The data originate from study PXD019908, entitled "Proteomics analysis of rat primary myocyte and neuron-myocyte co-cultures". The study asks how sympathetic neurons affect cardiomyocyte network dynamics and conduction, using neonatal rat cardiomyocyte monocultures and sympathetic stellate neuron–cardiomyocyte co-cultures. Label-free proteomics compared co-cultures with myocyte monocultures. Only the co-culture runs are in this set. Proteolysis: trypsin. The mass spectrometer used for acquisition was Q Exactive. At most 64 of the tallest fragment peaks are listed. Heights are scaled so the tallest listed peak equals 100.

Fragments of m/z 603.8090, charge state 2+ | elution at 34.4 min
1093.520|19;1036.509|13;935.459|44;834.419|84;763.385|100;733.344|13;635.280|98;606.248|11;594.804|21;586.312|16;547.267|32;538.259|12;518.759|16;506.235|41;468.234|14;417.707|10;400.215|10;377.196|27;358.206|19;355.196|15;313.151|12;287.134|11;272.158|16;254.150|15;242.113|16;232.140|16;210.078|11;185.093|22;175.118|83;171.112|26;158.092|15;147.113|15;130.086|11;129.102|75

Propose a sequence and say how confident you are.
LGTTAKEEMAR, firm

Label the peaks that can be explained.
158.09 y1-17, 171.11 b2, 175.12 y1, 254.15 b3-18, 272.16 b3, 355.20 b4-18, 377.20 y3, 417.71 y7^2, 468.23 y8^2, 506.24 y4, 518.76 y9^2, 538.26 y10-18^2, 547.27 y10^2, 594.80 p-18^2, 635.28 y5, 763.39 y6, 834.42 y7, 935.46 y8, 1036.51 y9, 1093.52 y10